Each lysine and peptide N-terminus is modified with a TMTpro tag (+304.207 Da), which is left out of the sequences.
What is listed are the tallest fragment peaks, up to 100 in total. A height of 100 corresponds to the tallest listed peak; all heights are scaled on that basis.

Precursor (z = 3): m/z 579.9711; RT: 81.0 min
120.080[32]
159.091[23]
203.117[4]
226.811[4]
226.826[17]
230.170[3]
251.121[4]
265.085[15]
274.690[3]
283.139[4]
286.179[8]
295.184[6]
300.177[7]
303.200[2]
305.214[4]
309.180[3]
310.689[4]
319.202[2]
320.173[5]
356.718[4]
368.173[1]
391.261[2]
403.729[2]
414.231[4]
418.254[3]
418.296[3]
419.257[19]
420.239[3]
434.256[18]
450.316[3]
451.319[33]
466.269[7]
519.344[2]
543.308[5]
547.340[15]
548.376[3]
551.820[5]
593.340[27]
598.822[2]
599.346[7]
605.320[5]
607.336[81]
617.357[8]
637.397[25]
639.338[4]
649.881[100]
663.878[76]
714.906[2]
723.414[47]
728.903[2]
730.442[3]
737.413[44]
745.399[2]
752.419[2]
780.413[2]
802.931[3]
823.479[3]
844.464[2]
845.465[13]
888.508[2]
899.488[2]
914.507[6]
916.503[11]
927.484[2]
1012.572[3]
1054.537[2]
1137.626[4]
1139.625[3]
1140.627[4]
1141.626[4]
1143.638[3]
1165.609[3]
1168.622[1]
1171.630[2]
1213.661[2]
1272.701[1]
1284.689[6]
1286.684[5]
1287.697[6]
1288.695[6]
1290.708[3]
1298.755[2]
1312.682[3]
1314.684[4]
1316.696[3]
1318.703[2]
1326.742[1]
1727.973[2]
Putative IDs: {"EIPMRPGQLFMD": "99%"}
Monoisotopic mass: 1736.8914 Da | Matched intensity: 38% | Bonds covered: 8 of 11 | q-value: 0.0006 | Specificity: one end was not made by the enzyme
Annotated peaks: 120.080 = imm. F; 265.085 = y2+; 283.139 = internal-PGQ; 305.214 = tag ion; 434.256 = b1+; 466.269 = b5++; 519.344 = a2+; 543.308 = b7++; 547.340 = b2+; 598.822 = b8-NH3++; 607.336 = b8++; 663.878 = b9++; 728.903 = b10-NH3++; 737.413 = b10++; 802.931 = b11++; 914.507 = b5-NH3+; 1213.661 = b8+; 1298.755 = a9+; 1326.742 = b9+

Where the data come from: Proteins were proteolysed with trypsin. Mass spectrometer: Orbitrap Fusion Lumos.